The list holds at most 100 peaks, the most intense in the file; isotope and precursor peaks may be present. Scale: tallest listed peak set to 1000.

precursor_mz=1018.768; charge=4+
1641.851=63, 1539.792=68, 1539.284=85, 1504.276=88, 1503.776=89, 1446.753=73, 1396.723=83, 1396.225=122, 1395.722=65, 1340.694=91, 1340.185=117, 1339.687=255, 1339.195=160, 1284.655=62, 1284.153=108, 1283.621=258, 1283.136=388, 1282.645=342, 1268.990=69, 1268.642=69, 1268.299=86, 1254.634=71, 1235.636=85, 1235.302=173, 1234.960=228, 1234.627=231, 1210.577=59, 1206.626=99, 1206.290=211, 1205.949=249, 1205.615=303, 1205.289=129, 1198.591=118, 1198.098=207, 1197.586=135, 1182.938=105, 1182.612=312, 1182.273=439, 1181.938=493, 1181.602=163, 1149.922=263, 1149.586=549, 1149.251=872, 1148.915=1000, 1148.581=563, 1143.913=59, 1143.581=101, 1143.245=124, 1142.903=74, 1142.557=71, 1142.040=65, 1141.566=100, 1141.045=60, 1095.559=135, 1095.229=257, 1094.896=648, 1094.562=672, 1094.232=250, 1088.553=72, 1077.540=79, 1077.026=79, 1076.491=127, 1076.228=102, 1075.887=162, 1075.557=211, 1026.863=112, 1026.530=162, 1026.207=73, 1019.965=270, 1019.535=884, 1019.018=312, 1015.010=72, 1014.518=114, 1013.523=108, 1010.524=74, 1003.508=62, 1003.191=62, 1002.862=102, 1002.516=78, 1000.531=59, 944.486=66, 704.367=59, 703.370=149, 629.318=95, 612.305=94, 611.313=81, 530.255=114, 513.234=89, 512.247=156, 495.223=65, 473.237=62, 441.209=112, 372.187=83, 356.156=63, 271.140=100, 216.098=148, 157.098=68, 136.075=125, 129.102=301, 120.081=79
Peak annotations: 703.370 [y7], 1210.577 [y11], 1141.045 [y20++], 1197.586 [y21++ +L], 1282.645 [y23++ +GI], 1339.195 [y24++ +L], 1395.722 [y25++ +L], 1002.516 [y27+++ +NT], 1026.207 [y28+++ +A], 1094.232 [y30+++ +GF], 1148.581 [y31+++ +Y], 1181.602 [y32+++ +V], 1205.289 [y33+++ +A], 157.098 [b2 +GV], 271.140 [b3 +N], 372.187 [b4 +T], 530.255 [b6 +SA], 629.318 [b7 +V], 1396.225 [b26++], 441.209 [b5-H2O], 512.247 [b6-H2O], 513.234 [b6-NH3], 611.313 [b7-H2O], 612.305 [b7-NH3], 129.102 [a2], 1014.518 [parent-NH3++++], 216.098 [int. NT], 120.081 [imm. F], 136.075 [imm. Y], 704.367 [y7 M+1], 1094.562 [y30+++ M+1], 1094.896 [y30+++ M+2], 1095.229 [y30+++ M+3], 1148.915 [y31+++ M+1], 1149.251 [y31+++ M+2], 1149.586 [y31+++ M+3], 1181.938 [y32+++ M+1], 1182.273 [y32+++ M+2], 1182.612 [y32+++ M+3], 1198.098 [y21++ M+1], 1198.591 [y21++ M+2], 1205.615 [y33+++ M+1], 1205.949 [y33+++ M+2], 1206.290 [y33+++ M+3], 1283.136 [y23++ M+1], 1339.687 [y24++ M+1], 1340.185 [y24++ M+2], 1340.694 [y24++ M+3], 1396.723 [b26++ M+1]
Top candidate: GVNTSAVYGFANTLLGILEHERPTHIAAC[Propionamide]FDTSAPTAR, fair
Observed mass: 4071.043 Da

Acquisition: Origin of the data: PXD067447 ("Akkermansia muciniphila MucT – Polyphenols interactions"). The biological material was derived from Akkermansia muciniphila ATCC BAA-835. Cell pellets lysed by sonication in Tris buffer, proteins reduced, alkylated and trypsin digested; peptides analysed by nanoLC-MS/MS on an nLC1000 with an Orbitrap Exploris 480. Recorded for this sample: strain: MucT (ATCC BAA-835); material: cells; medium: basal medium; treatment: vehicle control; time: 12 h. The protease used was trypsin. The instrument in this experiment was Orbitrap Exploris 480; ions were fragmented by HCD.